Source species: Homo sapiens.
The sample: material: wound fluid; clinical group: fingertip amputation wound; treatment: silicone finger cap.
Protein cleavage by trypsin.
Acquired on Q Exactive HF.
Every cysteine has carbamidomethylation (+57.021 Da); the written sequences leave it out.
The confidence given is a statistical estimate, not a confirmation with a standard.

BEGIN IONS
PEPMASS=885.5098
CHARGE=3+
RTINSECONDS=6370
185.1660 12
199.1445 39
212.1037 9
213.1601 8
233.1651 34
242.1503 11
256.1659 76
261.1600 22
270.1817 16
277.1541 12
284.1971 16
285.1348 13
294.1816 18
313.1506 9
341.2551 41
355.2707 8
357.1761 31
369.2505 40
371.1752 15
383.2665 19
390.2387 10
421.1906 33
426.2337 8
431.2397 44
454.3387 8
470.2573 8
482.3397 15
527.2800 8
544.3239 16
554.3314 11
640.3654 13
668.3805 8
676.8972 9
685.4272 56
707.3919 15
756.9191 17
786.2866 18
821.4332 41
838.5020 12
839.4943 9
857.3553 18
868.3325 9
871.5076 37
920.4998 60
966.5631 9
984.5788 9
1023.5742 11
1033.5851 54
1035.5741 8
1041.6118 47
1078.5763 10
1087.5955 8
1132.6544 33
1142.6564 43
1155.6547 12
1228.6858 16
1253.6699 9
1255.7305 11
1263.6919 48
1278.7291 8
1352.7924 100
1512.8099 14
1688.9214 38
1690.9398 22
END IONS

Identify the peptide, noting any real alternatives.
VVGLIQDLKPNTIMVLVNYIHFK
Assignment confidence: firm, 99%
Also possible: nothing close

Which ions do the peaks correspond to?
294.1816  y2
431.2397  y3
544.3239  y4
707.3919  y5
821.4332  y6
920.4998  y7
1033.5851  y8
1132.6544  y9
1263.6919  y10
1688.9214  y14
1228.6858  y21 2+
199.1445  b2
256.1659  b3
369.2505  b4
482.3397  b5
838.5020  b8
277.1541  y2-NH3
1078.5763  y18-NH3 2+
341.2551  a4
454.3387  a5
185.1660  int VL-CO
212.1037  int PN
213.1601  int VL
242.1503  int IQ
270.1817  int VGL
284.1971  int GLI
285.1348  int HF
313.1506  int PNT
357.1761  int IQD
383.2665  int VGLI
426.2337  int PNTI

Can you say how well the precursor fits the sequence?
The m/z calculates to 885.5083, so the error is +1.7 ppm.